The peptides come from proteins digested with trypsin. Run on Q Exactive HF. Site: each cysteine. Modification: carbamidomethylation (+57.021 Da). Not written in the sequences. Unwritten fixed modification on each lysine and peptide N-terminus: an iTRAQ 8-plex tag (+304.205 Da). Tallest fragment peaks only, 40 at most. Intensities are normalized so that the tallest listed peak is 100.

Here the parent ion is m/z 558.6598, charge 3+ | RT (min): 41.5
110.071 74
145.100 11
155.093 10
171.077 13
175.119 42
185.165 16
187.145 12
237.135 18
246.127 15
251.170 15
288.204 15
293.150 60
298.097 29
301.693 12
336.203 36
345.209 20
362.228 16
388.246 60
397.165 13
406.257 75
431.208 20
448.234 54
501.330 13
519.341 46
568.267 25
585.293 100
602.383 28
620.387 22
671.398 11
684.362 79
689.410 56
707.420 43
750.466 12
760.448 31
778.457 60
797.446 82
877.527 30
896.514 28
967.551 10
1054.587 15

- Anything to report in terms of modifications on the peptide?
  The answer is no.

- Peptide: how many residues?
  A total of 12 residues.

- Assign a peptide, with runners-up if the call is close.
  1) TITSAVLVHCLR 0.99

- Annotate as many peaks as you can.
  immonium H	110.071
y1	175.119
VH internal	237.135
y2	288.204
y4 2+	293.150
HC internal	298.097
VHC internal	397.165
b1	406.257
y3-NH3	431.208
y3	448.234
b2-H2O	501.330
b2	519.341
y4-NH3	568.267
y4	585.293
b3-H2O	602.383
b3	620.387
y5	684.362
b4-H2O	689.410
b4	707.420
a5	750.466
b5-H2O	760.448
b5	778.457
y6	797.446
b6	877.527
y7	896.514
y8	967.551
y9	1054.587

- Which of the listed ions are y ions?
  y1, y2, y3, y4, y5, y6, y7, y8 and y9.